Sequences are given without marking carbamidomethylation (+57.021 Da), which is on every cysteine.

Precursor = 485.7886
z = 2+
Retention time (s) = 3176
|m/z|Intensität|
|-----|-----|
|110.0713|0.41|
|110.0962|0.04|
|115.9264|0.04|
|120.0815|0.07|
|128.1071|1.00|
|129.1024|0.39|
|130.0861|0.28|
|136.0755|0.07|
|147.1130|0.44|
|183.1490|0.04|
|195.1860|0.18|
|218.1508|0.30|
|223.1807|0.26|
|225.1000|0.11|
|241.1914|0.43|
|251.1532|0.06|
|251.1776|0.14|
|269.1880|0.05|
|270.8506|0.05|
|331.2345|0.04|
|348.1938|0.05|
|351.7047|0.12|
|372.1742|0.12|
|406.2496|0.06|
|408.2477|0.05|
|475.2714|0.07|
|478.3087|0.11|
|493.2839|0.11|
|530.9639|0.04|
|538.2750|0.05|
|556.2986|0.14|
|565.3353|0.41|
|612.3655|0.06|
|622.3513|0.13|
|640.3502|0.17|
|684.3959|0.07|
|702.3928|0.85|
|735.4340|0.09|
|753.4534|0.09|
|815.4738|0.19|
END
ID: (ac)-LLHSFLAK (confident, 99%)
Monoisotopic mass: 969.5648 Da | Precursor error: -2.2 ppm | Matched intensity: 84% | Bonds covered: 7 of 7 | Source protein: Acyl-coenzyme A thioesterase 9, mitochondrial (ACOT9, Q9Y305) | Protein positions: 66-73 | Organism: Homo sapiens
Peak annotations: 147.1130 [y(1)] | 218.1508 [y(2)] | 331.2345 [y(3)] | 478.3087 [y(4)] | 565.3353 [y(5)] | 702.3928 [y(6)] | 351.7047 [y(6)++] | 815.4738 [y(7)] | 408.2477 [y(7)++] | 269.1880 [b(2)] | 406.2496 [b(3)] | 493.2839 [b(4)] | 640.3502 [b(5)] | 129.1024 [y(1)-H2O] | 130.0861 [y(1)-NH3] | 684.3959 [y(6)-H2O] | 251.1776 [b(2)-H2O] | 475.2714 [b(4)-H2O] | 622.3513 [b(5)-H2O] | 735.4340 [b(6)-H2O] | 128.1071 [a(1)] | 241.1914 [a(2)] | 225.1000 [int(HS)] | 251.1532 [int(LH)] | 348.1938 [int(SFL)] | 110.0713 [immonium H] | 120.0815 [immonium F]

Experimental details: The sample was taken from Homo sapiens. Digest: trypsin. Fragmentation was carried out by HCD.